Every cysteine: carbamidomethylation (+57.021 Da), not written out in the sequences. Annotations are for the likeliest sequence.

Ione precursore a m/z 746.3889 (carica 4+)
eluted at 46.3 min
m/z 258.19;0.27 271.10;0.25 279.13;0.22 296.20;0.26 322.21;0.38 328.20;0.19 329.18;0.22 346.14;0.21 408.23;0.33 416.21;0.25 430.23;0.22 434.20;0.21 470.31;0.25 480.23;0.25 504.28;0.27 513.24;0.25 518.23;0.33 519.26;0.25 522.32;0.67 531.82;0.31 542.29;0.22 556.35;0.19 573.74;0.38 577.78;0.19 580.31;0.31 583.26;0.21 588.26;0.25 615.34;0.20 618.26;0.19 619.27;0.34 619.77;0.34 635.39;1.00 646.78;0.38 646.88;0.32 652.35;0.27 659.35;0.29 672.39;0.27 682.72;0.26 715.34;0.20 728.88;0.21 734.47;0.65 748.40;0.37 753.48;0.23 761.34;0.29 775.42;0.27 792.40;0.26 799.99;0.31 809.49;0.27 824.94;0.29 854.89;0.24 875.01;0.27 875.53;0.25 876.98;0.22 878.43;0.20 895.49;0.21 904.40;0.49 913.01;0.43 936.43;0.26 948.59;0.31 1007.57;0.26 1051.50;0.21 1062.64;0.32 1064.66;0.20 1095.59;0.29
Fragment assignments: 522.32: y4 | 635.39: y5 | 734.47: y6 | 948.59: y8 | 1062.64: y10 | 531.82: y10 2+ | 904.40: b8 | 518.23: b9 2+ | 618.26: b11 2+ | 854.89: b16 2+ | 408.23: y3-NH3 | 799.99: y16-H2O 2+ | 573.74: b10-H2O 2+ | 329.18: GGTI internal
Top candidate: EGISKEEMMEAMGIATLVGGTIVIPHLR
Confidence in the match: 0.90
Modifications: none
Elemental formula: C129H220N34O40S3
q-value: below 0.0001

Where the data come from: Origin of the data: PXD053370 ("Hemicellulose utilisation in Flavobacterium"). The sample material stems from Flavobacterium sp. F52. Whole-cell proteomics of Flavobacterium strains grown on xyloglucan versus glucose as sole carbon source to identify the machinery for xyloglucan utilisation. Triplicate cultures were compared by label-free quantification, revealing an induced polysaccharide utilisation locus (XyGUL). The sample: strain: DSM2064 (UW101); material: whole cells; medium: minimal A medium with xyloglucan. The protease used was trypsin. Instrument = Orbitrap Fusion.